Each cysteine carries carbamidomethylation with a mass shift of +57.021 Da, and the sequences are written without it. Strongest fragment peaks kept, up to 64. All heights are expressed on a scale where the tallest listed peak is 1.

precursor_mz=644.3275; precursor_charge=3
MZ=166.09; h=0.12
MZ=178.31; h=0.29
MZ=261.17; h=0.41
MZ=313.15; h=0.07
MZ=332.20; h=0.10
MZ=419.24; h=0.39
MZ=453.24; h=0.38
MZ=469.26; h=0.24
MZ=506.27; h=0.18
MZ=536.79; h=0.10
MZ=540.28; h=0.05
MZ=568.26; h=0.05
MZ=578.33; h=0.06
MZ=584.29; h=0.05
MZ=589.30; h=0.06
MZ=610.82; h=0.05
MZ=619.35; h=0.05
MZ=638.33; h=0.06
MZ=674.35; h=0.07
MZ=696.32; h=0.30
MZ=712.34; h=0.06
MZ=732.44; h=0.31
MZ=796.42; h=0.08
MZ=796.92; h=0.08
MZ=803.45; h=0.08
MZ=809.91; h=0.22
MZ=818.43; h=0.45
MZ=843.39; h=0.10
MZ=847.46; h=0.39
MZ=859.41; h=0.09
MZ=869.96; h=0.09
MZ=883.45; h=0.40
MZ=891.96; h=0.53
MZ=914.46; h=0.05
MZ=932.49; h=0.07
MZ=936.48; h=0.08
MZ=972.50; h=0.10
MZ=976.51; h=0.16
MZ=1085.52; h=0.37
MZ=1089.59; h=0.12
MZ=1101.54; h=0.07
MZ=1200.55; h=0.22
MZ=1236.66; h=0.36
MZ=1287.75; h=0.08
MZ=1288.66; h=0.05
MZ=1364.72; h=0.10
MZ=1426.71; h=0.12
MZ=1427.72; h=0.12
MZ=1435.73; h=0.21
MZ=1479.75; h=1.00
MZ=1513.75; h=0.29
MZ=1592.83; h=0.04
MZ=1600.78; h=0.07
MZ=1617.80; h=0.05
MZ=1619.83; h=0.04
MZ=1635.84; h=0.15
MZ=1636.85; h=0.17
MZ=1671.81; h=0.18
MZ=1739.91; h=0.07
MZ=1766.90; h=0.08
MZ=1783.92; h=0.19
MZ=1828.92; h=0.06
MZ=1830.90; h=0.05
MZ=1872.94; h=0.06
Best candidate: SRASSIIDELFQDRFF
ID confidence: 99%
Modifications: none
Chemical formula: C87H131N23O27
Precursor mass error: +1.1 ppm
Matched intensity: 82%
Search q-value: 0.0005
Species: Homo sapiens
Measured neutral mass: 1929.961 Da
Residues the ladder does not order: none
Assigned peaks: 166.09 is y1; 261.17 is c2; 313.15 is y2; 332.20 is c3; 419.24 is c4; 453.24 is z3; 469.26 is y3; 506.27 is c5; 536.79 is b10++; 568.26 is z4; 584.29 is y4; 619.35 is c6; 638.33 is p-H2O+++; 674.35 is b12++; 696.32 is z5; 712.34 is y5; 732.44 is c7; 809.91 is b14++; 818.43 is c14++; 843.39 is z6; 847.46 is c8; 859.41 is y6; 883.45 is b15++; 891.96 is c15++; 914.46 is z15++; 972.50 is y7; 976.51 is c9; 1085.52 is z8; 1089.59 is c10; 1101.54 is y8; 1200.55 is z9; 1236.66 is c11; 1364.72 is c12; 1426.71 is z11; 1427.72 is z11+H; 1479.75 is c13; 1513.75 is z12; 1600.78 is z13; 1635.84 is c14; 1636.85 is c14 M+1; 1671.81 is z14; 1828.92 is z15+H

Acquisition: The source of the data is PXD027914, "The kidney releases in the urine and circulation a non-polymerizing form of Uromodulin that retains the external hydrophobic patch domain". The specimen is from Homo sapiens. Conditions of this sample: method: Orbitrap Fusion Lumos, chymotrypsin digest, EThcD. Proteins were subjected to digestion with chymotrypsin. The experiment used EThcD for fragmentation.